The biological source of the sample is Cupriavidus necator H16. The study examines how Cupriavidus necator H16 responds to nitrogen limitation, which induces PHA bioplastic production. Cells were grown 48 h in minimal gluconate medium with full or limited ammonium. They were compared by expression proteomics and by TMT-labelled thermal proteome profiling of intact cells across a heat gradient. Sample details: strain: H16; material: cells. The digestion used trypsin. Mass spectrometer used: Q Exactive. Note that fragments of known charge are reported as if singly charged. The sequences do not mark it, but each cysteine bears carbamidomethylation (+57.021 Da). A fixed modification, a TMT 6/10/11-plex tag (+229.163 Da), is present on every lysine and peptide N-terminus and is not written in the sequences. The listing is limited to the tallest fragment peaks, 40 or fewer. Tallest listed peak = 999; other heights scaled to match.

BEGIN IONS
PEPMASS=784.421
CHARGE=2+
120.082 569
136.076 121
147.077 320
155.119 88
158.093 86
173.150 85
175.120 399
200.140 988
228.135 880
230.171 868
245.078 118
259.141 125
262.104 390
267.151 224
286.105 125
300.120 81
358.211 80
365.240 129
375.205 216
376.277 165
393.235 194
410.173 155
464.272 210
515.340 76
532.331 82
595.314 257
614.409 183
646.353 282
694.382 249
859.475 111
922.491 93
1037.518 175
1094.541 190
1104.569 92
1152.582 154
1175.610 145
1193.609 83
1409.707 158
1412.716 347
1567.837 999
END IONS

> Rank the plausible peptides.
YAMVIDDGVVTR, confident

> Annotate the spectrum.
parent 1567.837
tag ion 230.171
y1 175.120
y6 646.353
b3 595.314
b4 694.382
b2 464.272
b1 393.235
b8 1094.541
b7 1037.518
y11 1175.610
a1 365.240
y2-NH3 259.141
immonium Y 136.076
b6 922.491
y10 1104.569
y1-NH3 158.093
b9 1193.609
y3-NH3 358.211

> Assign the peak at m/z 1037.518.
m/z 1037.518 corresponds to b7, i.e. the first 7 residues (YAMVIDD), charge 1+.

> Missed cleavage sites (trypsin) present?
Zero missed sites.

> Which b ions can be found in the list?
b1, b2, b3, b4, b6, b7, b8 and b9.

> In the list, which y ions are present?
y1, y6, y10 and y11.